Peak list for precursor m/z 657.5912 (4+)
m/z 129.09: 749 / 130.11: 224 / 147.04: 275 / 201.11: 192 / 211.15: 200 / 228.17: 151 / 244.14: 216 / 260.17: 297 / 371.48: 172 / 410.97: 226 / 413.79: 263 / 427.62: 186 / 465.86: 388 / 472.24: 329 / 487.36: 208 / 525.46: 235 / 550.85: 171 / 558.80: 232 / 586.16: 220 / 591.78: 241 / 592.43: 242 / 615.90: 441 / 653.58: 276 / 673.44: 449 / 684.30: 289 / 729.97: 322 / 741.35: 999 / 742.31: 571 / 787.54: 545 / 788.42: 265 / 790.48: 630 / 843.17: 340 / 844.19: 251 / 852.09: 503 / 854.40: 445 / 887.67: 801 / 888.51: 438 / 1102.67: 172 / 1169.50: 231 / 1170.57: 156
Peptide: ARPFPDGLAEDIDKGDVSARQELK
ID confidence: 99%
Modified residues: none | Mass error: +0.2 ppm | Intensity explained: 70% | Bond coverage: 13 of 23 | Measured neutral mass: 2626.336 Da | Order not shown by the fragments: A1-R2, P3-F4, P5-D6, I12-D13, G15-D16, V17-E22
Assigned peaks: 129.09 (y1-H2O); 147.04 (y1); 211.15 (b2-NH3); 228.17 (b2); 260.17 (y2); 371.48 (b7²⁺); 427.62 (b8²⁺); 465.86 (y8²⁺); 472.24 (b4); 525.46 (y14³⁺); 615.90 (y11²⁺); 673.44 (y5 or y12²⁺); 684.30 (b6); 729.97 (y13²⁺); 741.35 (b7); 742.31 (b7 isotope); 787.54 (y14²⁺); 790.48 (b22³⁺); 852.09 (y15²⁺); 854.40 (b8); 887.67 (y16²⁺); 1102.67 (y10); 1169.50 (b11); 1170.57 (b11 isotope)

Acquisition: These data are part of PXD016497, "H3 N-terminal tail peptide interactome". Derived from Xenopus laevis. Sample details: material: egg extract; extract: biotinylated H3.3 N-terminal tail peptide pull-down, streptavidin beads. Protein digestion was performed with trypsin. Setup: Orbitrap Fusion, HCD. Expect fragment mass errors of up to 0.5 m/z.